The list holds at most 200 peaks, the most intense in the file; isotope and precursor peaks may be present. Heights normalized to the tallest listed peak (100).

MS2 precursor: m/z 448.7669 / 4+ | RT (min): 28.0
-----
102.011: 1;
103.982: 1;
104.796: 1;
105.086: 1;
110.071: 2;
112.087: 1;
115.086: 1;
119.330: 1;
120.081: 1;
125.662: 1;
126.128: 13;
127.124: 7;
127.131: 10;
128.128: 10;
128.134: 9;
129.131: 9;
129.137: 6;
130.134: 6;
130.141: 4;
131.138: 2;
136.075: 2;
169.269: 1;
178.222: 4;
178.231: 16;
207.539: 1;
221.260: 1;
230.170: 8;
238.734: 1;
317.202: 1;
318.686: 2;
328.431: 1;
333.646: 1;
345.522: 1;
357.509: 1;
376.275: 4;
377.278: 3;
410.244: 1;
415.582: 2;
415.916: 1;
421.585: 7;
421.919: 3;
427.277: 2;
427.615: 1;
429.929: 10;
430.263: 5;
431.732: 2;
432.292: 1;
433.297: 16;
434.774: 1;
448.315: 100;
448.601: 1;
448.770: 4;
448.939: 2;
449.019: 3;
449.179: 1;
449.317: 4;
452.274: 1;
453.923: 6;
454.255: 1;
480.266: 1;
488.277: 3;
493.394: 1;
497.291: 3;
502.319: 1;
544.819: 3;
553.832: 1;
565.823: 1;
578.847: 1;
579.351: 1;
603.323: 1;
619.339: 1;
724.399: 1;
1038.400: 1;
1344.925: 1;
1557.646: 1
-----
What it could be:
- (tmt)-SYRPELIRDGK(tmt)	high
Modifications: a TMT 6/10/11-plex tag on the N-terminus and a TMT 6/10/11-plex tag on K11
Formula: C74[13C]8H136N20[15N]2O22
Precursor mass error: -1.3 ppm
Matched intensity: 43%
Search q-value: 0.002
Neutral mass: 1791.038 Da
Stretches of unproven order: P4-E5
Peak assignments: [(112.087, "imm(R-NH3)"), (126.128, "reporter ion"), (127.124, "reporter ion"), (127.131, "reporter ion"), (128.128, "reporter ion"), (128.134, "reporter ion"), (129.131, "reporter ion"), (129.137, "reporter ion"), (130.134, "reporter ion"), (130.141, "reporter ion"), (131.138, "reporter ion"), (136.075, "imm(Y)"), (230.170, "tag ion"), (317.202, "b1"), (318.686, "b3²⁺"), (376.275, "y1"), (415.582, "b8³⁺"), (415.916, "b8³⁺ iso1"), (431.732, "b5²⁺"), (433.297, "y2"), (448.770, "precursor⁴⁺"), (449.019, "precursor⁴⁺ iso1"), (452.274, "a2"), (453.923, "b9³⁺"), (454.255, "b9³⁺ iso1"), (480.266, "b2"), (488.277, "b6²⁺"), (544.819, "b7²⁺"), (578.847, "y8²⁺"), (579.351, "y8²⁺ iso1"), (619.339, "b3-NH3"), (724.399, "internal-PELIRD")]

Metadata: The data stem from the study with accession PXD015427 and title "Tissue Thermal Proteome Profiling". This one is from Rattus norvegicus. Thermal proteome profiling is applied to tissues from animals dosed with the histone deacetylase inhibitor panobinostat, and to whole blood, to map proteome-wide thermal stability and organ-specific target and off-target engagement. Samples heated across a temperature range are multiplexed with TMT10 labels, so each run holds several temperature points. The digestion used trypsin. For these measurements the instrument was Q Exactive and fragmentation was done by HCD.